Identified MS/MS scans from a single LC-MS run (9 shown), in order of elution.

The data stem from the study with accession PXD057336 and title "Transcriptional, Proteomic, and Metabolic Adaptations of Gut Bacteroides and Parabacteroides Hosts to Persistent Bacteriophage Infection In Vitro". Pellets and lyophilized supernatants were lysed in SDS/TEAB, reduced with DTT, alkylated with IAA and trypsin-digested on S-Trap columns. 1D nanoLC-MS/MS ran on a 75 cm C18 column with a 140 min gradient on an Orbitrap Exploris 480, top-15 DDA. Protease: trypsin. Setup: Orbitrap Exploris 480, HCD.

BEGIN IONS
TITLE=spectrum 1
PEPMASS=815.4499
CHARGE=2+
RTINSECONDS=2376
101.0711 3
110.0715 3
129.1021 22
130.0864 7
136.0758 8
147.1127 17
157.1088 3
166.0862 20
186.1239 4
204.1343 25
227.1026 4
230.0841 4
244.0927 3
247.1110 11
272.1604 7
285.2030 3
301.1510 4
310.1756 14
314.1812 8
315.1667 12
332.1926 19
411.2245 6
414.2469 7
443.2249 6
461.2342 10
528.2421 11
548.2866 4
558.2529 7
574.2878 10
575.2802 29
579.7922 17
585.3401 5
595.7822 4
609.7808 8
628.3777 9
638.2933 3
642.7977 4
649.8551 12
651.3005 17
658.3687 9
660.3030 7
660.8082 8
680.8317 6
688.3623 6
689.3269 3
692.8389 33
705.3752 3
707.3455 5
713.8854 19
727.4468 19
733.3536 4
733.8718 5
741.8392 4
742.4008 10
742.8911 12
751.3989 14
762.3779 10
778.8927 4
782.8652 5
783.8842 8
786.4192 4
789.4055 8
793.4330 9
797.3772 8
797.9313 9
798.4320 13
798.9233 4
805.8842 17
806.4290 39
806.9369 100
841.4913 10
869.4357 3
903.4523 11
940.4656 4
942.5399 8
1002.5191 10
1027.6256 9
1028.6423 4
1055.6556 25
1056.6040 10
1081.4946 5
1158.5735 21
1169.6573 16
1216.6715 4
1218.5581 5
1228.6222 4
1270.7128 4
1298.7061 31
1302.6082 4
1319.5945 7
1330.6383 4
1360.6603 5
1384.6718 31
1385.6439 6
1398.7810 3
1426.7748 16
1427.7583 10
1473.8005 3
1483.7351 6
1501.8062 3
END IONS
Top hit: RKETIVNTINEQGK
Assignment confidence: high
Modified residues: none; Calculated mass: 1628.8846 Da; Order not fixed by the main ion series: T4-I5
Peak assignments:
imm. Q 101.0711
y1-H2O 129.1021
y1-NH3 130.0864
y1 147.1127
y2-H2O 186.1239
y2 204.1343
int(NE) 244.0927
b2 285.2030
y3-H2O 314.1812
y3-NH3 315.1667
y3 332.1926
b3 414.2469
y4-H2O 443.2249
y4 461.2342
y5-NH3 558.2529
y5 575.2802
b10++ 585.3401
b5 628.3777
b11++ 649.8551
y6 688.3623
b12-NH3++ 705.3752
b12++ 713.8854
b6 727.4468
b13-NH3++ 733.8718
b13++ 742.4008
y7 789.4055
p-NH3++ 806.9369
b7 841.4913
y8 903.4523
b8 942.5399
y9 1002.5191
b10 1169.6573
y11 1216.6715
a11 1270.7128
b11 1298.7061
b12 1426.7748
y13 1473.8005

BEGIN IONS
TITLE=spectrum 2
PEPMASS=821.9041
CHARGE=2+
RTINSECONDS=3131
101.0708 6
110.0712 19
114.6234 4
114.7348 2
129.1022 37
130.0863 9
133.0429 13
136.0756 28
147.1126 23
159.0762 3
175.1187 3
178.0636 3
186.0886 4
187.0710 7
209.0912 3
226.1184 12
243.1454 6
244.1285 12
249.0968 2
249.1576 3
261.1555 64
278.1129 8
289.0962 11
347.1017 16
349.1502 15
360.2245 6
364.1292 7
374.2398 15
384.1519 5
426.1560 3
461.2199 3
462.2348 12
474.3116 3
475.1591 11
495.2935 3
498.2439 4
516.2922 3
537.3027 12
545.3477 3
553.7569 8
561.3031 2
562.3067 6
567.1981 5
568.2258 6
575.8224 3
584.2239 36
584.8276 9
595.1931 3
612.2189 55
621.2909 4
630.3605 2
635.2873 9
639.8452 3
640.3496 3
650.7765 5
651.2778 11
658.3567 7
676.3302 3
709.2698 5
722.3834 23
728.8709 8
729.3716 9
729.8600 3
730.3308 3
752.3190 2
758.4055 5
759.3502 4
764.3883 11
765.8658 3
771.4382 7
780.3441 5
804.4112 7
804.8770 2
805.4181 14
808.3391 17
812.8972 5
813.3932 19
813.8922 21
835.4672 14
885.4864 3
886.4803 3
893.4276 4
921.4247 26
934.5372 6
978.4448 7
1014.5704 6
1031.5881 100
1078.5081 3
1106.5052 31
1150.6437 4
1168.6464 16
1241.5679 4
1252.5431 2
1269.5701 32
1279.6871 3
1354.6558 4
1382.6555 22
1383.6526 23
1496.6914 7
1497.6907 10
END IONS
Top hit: DAC(+57.02)QHPVIGQYINK
Assignment confidence: high
Modified residues: carbamidomethylation on C3; Calculated mass: 1641.7933 Da; Organism: Bacteroides intestinalis; Order not fixed by the main ion series: none
Peak assignments:
imm. Q 101.0708
imm. H 110.0712
y1-H2O 129.1022
y1-NH3 130.0863
imm. C(cam) 133.0429
imm. Y 136.0756
y1 147.1126
a2 159.0762
int(GQ) 186.0886
b2 187.0710
y2-H2O 243.1454
y2-NH3 244.1285
y2 261.1555
int(C(+57.02)Q) 289.0962
b3 347.1017
int(GQY) 349.1502
y3 374.2398
int(C(+57.02)QH) 426.1560
b8++ 461.2199
int(IGQY) 462.2348
b4 475.1591
int(PVIGQ) 495.2935
y9++ 516.2922
y4 537.3027
b10++ 553.7569
a5 584.2239
y10++ 584.8276
b5-NH3 595.1931
b5 612.2189
b11++ 635.2873
int(PVIGQY) 658.3567
b6 709.2698
y6 722.3834
y12++ 728.8709
y12++ 13C 729.3716
y13++ 764.3883
a7 780.3441
b7 808.3391
p-H2O++ 812.8972
p-NH3++ 813.3932
p-NH3++ 13C 813.8922
y7 835.4672
a8 893.4276
b8 921.4247
y8 934.5372
b9 978.4448
y9-NH3 1014.5704
y9 1031.5881
a10 1078.5081
b10 1106.5052
y10 1168.6464
a11 1241.5679
b11-NH3 1252.5431
b11 1269.5701
y11-NH3 1279.6871
a12 1354.6558
b12 1382.6555
b12 13C 1383.6526
b13 1496.6914
b13 13C 1497.6907

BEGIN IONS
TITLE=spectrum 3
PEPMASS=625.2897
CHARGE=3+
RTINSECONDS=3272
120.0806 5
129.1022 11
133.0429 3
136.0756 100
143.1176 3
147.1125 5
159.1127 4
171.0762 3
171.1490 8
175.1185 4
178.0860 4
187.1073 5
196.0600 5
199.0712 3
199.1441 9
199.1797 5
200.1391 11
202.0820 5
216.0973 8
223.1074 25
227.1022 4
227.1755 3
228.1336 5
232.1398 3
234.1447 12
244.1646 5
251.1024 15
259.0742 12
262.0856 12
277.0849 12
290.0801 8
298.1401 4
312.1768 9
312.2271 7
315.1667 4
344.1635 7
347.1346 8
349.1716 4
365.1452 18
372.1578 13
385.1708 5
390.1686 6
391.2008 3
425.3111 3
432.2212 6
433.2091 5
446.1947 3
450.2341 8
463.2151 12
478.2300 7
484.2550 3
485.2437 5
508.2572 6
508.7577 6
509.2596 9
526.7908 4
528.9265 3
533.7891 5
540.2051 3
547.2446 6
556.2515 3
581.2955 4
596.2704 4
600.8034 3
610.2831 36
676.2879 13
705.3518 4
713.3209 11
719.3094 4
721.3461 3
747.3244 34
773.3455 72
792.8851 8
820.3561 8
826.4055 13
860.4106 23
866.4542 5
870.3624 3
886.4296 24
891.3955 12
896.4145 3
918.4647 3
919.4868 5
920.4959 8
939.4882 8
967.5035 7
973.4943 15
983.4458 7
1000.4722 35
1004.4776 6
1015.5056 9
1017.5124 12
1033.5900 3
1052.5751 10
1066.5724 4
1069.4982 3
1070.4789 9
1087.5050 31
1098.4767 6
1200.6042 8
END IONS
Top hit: C(+57.02)EPEASPVIATYEDHR
Assignment confidence: fairly high
Modified residues: carbamidomethylation on C1; Calculated mass: 1872.8312 Da; Organism: Bacteroides intestinalis; Order not fixed by the main ion series: C1-E2, P3-S6, P7-V8, E13-D14
Peak assignments:
a1 133.0429
imm. Y 136.0756
y1 175.1185
a2 262.0856
b2 290.0801
int(PEA) 298.1401
y2 312.1768
int(PEAS) 385.1708
y14+++ 528.9265
y4 556.2515
int(PEASPV) 581.2955
y10++ 600.8034
y5 719.3094
y14++ 792.8851
y6 820.3561
b8 870.3624
y7 891.3955
b9 983.4458
y8 1004.4776
y10 1200.6042
Probable second peptide in the scan: YSNLYFNDSK, charge 2, m/z 625.79; its peaks: y1 147.1125, y2 234.1447, b2 251.1024, y3 349.1716, b3 365.1452, y4 463.2151, b4 478.2300, y5 610.2831, y6 773.3455, y7 886.4296, y8 1000.4722, y9 1087.5050

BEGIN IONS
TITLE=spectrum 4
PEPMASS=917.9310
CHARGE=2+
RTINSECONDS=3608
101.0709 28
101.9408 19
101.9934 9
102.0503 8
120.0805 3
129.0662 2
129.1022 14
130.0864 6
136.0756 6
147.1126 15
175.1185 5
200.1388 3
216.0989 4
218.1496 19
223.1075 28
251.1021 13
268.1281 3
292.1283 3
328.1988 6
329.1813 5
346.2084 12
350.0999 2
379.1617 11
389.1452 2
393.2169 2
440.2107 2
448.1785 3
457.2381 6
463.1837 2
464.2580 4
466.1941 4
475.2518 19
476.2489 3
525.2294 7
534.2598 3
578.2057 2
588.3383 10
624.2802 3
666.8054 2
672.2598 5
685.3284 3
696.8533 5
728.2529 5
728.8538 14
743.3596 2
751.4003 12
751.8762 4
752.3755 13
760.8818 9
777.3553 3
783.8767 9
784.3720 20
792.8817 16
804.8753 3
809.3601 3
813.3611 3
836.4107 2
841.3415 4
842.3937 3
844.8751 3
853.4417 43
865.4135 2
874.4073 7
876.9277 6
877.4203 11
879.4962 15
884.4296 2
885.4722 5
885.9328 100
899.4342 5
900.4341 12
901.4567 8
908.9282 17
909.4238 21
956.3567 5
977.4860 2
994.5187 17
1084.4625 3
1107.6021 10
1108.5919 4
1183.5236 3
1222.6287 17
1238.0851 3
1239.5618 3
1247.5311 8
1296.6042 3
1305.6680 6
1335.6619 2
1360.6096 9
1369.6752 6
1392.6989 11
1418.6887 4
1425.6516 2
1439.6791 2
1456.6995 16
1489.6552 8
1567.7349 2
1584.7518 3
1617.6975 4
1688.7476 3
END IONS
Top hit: SYQSM(+15.99)DIDKYIEQAK
Assignment confidence: high
Modified residues: oxidation on M5; Calculated mass: 1833.8455 Da; Order not fixed by the main ion series: none
Peak assignments:
imm. Q 101.0709
y1-H2O 129.1022
y1-NH3 130.0864
imm. Y 136.0756
y1 147.1126
y2-H2O 200.1388
int(QS) 216.0989
y2 218.1496
a2 223.1075
b2 251.1021
int(YQ) 292.1283
y3-H2O 328.1988
y3-NH3 329.1813
y3 346.2084
int(SM(+15.99)D) 350.0999
b3 379.1617
b4-H2O 448.1785
y4-H2O 457.2381
int(SM(+15.99)DI) 463.1837
b4 466.1941
y4 475.2518
int(YIEQ) 534.2598
y5 588.3383
y11++ 685.3284
y12-CH4SO++ 696.8533
b6 728.2529
y12++ 728.8538
y6 751.4003
y13-CH4SO++ 760.8818
y13-H2O++ 783.8767
y13-NH3++ 784.3720
y13++ 792.8817
b13++ 809.3601
b7 841.3415
b14++ 844.8751
y14-H2O++ 865.4135
y14++ 874.4073
y7 879.4962
p-CH4SO++ 885.9328
p-H2O++ 908.9282
p-NH3++ 909.4238
b8 956.3567
y8-NH3 977.4860
y8 994.5187
b9 1084.4625
y9 1107.6021
b10-CH4SO 1183.5236
y10 1222.6287
b10 1247.5311
b11-CH4SO 1296.6042
y11-CH4SO 1305.6680
b11 1360.6096
y11 1369.6752
y12-CH4SO 1392.6989
b12-CH4SO 1425.6516
y12-NH3 1439.6791
y12 1456.6995
b12 1489.6552
y13-NH3 1567.7349
y13 1584.7518
b13 1617.6975
b14 1688.7476

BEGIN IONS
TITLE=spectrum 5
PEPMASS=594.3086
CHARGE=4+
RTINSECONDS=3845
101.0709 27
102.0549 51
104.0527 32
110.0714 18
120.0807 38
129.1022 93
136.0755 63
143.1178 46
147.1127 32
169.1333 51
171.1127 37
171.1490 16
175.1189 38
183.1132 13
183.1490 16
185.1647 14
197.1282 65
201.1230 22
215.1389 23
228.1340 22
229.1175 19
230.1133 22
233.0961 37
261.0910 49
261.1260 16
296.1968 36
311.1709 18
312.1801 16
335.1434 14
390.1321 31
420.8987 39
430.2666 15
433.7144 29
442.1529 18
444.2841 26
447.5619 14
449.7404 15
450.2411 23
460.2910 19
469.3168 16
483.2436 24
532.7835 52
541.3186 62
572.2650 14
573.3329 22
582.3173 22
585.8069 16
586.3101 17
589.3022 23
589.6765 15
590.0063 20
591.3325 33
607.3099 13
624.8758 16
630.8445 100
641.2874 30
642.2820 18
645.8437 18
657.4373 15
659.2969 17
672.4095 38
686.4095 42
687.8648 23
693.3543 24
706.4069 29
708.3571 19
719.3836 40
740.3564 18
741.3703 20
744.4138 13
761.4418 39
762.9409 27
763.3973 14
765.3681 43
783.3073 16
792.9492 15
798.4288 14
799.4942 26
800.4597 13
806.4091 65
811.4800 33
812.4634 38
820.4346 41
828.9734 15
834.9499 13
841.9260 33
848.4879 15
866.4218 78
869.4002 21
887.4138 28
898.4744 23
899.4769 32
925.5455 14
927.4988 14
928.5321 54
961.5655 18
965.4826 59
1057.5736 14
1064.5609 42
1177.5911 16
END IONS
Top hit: QSQDLSVELNPVVVTGTGTHHR
Assignment confidence: high
Modified residues: none; Calculated mass: 2373.2037 Da; Order not fixed by the main ion series: Q1-L5, V7-E8, G18-H20
Peak assignments:
a1 101.0709
imm. E 102.0549
imm. H 110.0714
y1 175.1189
int(PVV) 296.1968
int(NPV) 311.1709
y2 312.1801
y12+++ 420.8987
y8++ 433.7144
b4-NH3 442.1529
y9++ 483.2436
y10++ 532.7835
b5 572.2650
y11++ 582.3173
y5-H2O 589.3022
y5 607.3099
y12++ 630.8445
b6-H2O 641.2874
b6-NH3 642.2820
b6 659.2969
y13++ 687.8648
y6 708.3571
b7-H2O 740.3564
y14++ 744.4138
y7 765.3681
y8 866.4218
b8-H2O 869.4002
b8 887.4138
y9 965.4826
y10 1064.5609

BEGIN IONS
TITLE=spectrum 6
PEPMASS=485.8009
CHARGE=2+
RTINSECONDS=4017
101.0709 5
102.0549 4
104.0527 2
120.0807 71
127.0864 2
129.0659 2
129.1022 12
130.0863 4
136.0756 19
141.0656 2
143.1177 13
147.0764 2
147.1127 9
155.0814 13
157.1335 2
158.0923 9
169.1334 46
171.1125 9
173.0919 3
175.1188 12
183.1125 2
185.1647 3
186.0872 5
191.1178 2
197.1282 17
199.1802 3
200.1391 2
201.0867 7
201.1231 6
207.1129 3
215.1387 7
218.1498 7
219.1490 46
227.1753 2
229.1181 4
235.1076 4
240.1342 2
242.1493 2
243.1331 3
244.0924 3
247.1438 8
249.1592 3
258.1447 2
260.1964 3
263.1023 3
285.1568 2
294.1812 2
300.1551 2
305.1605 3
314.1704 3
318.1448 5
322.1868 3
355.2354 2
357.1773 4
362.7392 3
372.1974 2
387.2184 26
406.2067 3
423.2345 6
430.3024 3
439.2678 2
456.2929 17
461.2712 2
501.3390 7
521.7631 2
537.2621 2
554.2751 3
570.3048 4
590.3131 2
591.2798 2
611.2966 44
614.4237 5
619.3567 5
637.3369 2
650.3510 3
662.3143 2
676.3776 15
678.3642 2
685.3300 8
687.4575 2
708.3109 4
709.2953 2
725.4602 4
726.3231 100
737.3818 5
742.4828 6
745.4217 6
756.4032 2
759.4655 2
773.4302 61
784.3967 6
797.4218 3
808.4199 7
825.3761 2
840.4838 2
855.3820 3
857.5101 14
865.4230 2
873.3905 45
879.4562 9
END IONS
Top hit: IDQIAGLIK
Assignment confidence: fairly high
Modified residues: none; Calculated mass: 969.5859 Da; Order not fixed by the main ion series: G6-L7
Peak assignments:
imm. Q 101.0709
y1-H2O 129.1022
y1-NH3 130.0863
y1 147.1127
a2 201.1231
b2 229.1181
y2 260.1964
b3 357.1773
y4 430.3024
y5 501.3390
y6 614.4237
y7-NH3 725.4602
y7 742.4828
y8-NH3 840.4838
y8 857.5101
Probable second peptide in the scan: VAELYAAFEKDAK, charge 3, m/z 485.59; its peaks: b2 171.1125, y2 218.1498, b3 300.1551, y4 461.2712, y5 590.3131, y6 737.3818, y7 808.4199, y8 879.4562

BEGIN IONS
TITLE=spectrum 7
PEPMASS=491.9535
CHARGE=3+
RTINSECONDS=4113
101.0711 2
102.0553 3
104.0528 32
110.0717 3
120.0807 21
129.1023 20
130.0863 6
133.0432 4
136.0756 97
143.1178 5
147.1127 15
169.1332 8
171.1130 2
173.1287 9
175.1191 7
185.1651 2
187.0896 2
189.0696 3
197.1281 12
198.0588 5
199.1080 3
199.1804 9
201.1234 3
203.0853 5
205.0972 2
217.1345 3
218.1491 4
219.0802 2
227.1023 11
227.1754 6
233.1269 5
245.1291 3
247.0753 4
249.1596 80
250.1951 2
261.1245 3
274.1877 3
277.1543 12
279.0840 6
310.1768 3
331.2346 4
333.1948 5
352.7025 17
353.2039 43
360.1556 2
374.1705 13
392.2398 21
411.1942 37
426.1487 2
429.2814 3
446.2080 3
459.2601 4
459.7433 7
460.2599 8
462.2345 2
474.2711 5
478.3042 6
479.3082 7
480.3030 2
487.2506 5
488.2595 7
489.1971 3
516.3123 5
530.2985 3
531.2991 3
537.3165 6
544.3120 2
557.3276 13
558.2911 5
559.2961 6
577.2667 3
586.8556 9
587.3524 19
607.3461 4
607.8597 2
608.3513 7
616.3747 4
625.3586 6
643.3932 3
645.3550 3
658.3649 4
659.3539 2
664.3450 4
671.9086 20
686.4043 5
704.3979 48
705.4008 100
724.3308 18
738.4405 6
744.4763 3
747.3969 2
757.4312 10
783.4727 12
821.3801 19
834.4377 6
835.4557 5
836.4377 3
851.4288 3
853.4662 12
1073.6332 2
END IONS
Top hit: MGIVTDIKEALRK
Assignment confidence: fairly high
Modified residues: none; Calculated mass: 1472.8385 Da; Organism: Bacteroides intestinalis; Order not fixed by the main ion series: T5-D6, E9-R12
Peak assignments:
imm. E 102.0553
imm. M 104.0528
y1-H2O 129.1023
y1-NH3 130.0863
y1 147.1127
b2 189.0696
y7++ 429.2814
y9++ 537.3165
y10++ 586.8556
y5 616.3747
y11++ 643.3932
y12++ 671.9086
y6 744.4763
y9 1073.6332
Probable second peptide in the scan: YIPEFIAK, charge 2, m/z 490.78; its peaks: y2 218.1491, b2 277.1543, y3 331.2346, y4 478.3042, y5 607.3461, y6 704.3979, b7 834.4377

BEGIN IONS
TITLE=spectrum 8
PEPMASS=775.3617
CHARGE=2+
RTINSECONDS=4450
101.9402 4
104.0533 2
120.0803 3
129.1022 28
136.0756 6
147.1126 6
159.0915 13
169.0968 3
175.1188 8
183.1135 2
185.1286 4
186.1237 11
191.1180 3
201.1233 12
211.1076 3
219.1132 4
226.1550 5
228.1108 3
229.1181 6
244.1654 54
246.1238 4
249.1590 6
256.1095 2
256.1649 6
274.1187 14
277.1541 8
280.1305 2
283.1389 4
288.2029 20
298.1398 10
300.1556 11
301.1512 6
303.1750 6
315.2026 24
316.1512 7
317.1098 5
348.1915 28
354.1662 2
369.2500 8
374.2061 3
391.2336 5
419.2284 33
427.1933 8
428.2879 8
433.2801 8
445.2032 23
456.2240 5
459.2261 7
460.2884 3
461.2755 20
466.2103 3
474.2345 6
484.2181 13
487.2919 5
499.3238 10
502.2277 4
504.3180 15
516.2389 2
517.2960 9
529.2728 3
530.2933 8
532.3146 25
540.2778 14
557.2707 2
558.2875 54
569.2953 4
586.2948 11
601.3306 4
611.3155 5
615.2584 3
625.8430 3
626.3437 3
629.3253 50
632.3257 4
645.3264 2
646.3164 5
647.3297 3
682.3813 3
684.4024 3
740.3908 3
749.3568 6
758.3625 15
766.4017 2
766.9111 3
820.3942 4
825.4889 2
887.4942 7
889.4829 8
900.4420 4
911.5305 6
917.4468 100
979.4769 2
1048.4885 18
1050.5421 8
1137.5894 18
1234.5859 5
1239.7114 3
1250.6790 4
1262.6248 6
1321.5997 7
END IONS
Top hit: EVSWMPAYGPEQR
Assignment confidence: high
Modified residues: none; Calculated mass: 1548.7031 Da; Order not fixed by the main ion series: E1-V2, P10-E11
Peak assignments:
imm. M 104.0533
imm. Y 136.0756
imm. W 159.0915
y1 175.1188
a2 201.1233
b2-H2O 211.1076
b2 229.1181
b3-H2O 298.1398
y2 303.1750
b3 316.1512
y8++ 459.2261
a4 474.2345
b4-H2O 484.2181
b4 502.2277
y9-NH3++ 516.2389
y4 529.2728
y5 586.2948
b5-H2O 615.2584
y6 749.3568
y7 820.3942
y8 917.4468
y9 1048.4885
y11 1321.5997
Probable second peptide in the scan: ADIISYIKENDIR, charge 2, m/z 775.41; its peaks: y2 288.2029, b3 300.1556, y5 646.3164, y7 887.4942, y9 1137.5894, y10 1250.6790, b11 1262.6248

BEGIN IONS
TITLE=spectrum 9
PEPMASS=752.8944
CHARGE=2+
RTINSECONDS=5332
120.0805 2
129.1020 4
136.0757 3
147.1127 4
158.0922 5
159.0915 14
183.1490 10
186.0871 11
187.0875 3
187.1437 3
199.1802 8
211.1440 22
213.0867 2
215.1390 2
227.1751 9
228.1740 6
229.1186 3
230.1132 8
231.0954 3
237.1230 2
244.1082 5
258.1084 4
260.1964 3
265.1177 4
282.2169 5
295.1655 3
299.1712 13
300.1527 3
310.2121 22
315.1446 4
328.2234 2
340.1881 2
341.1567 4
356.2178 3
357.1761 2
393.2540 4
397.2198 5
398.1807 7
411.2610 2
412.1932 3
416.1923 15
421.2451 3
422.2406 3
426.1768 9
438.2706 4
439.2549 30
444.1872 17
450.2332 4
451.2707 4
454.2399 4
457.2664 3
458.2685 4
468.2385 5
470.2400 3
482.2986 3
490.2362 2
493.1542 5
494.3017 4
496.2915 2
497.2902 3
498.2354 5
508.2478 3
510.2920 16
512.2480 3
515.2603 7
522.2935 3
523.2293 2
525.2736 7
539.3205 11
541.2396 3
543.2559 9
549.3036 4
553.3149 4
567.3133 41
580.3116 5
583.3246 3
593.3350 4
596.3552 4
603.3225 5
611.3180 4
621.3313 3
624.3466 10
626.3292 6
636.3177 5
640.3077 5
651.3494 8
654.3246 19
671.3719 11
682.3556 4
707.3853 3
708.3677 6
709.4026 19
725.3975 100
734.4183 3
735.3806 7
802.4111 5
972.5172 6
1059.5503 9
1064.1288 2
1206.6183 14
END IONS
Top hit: NAIFSGLMPDQIAK
Assignment confidence: fairly high
Modified residues: none; Calculated mass: 1503.7755 Da; Order not fixed by the main ion series: N1-A2, G6-L7, P9-A13
Peak assignments:
imm. F 120.0805
y1-H2O 129.1020
y1 147.1127
a2 158.0922
b2 186.0871
b3 299.1712
b5-H2O 515.2603
y12-H2O++ 651.3494
y6 671.3719
y7 802.4111
y9 972.5172
y10 1059.5503
y11 1206.6183